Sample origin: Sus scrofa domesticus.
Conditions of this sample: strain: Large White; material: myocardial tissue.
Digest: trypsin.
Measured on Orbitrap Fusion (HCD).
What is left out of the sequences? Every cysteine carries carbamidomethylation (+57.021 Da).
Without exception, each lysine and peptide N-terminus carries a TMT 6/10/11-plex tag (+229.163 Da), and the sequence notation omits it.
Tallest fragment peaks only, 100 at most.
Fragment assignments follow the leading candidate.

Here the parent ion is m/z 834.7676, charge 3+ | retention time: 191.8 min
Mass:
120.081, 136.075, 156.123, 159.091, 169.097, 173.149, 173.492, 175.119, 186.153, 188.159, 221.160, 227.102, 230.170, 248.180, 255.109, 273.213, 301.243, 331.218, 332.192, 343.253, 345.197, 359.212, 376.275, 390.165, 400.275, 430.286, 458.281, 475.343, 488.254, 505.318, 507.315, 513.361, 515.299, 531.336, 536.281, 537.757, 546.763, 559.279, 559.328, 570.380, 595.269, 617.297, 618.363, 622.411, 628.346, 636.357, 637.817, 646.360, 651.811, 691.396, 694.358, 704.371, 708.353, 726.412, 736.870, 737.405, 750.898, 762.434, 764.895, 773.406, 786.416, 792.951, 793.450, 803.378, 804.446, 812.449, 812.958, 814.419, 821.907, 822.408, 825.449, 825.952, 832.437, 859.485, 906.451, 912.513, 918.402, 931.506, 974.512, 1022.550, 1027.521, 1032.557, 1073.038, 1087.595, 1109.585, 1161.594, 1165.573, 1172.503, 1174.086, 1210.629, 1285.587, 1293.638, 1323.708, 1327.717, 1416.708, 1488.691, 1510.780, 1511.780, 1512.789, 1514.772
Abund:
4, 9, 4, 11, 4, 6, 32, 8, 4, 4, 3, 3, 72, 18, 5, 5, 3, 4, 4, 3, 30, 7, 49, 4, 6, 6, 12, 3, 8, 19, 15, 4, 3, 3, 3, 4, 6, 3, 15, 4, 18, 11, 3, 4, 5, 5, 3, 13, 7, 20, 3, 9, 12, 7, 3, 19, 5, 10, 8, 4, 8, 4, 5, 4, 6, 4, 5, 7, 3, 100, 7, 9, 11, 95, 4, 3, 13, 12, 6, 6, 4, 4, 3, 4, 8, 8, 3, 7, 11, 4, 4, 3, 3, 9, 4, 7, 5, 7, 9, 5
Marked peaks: 376.275 -> y_1; 505.318 -> y_2; 691.396 -> y_3; 762.434 -> y_4; 859.485 -> y_5; 974.512 -> y_6; 1087.595 -> y_7; 792.951 -> y_11²⁺; 359.212 -> b_1; 488.254 -> b_2; 617.297 -> b_3; 803.378 -> b_4; 918.402 -> b_5; 537.757 -> b_6²⁺; 595.269 -> b_7²⁺; 651.811 -> b_8²⁺; 708.353 -> b_9²⁺; 764.895 -> b_10²⁺; 822.408 -> b_11²⁺; 906.451 -> b_13²⁺; 1172.503 -> b_7-NH3; 1285.587 -> b_8-NH3; 1510.780 -> b_10-H2O; 331.218 -> a_1; 169.097 -> int PA; 159.091 -> imm. W; 230.170 -> cleaved tag; 793.450 -> y_11²⁺ iso1; 1511.780 -> b_10-H2O iso1; 1512.789 -> b_10-H2O iso2
Likeliest peptide: EEEWDRDLLLDPAWEK
Posterior probability: 99%
Next best: nothing close
Modified residues: only the fixed ones
Molecular formula: C108[13C]8H174N24[15N]2O35
Calculated monoisotopic mass: 2501.2844 Da
Cleavages seen: 15 of 15
Source protein: Actinin alpha 2 (ACTN2, A0A8D1QD64)
Position in protein: 23-38
Taxon: Sus scrofa
Peptide ends: one end was not made by the enzyme
Order taken from the database: none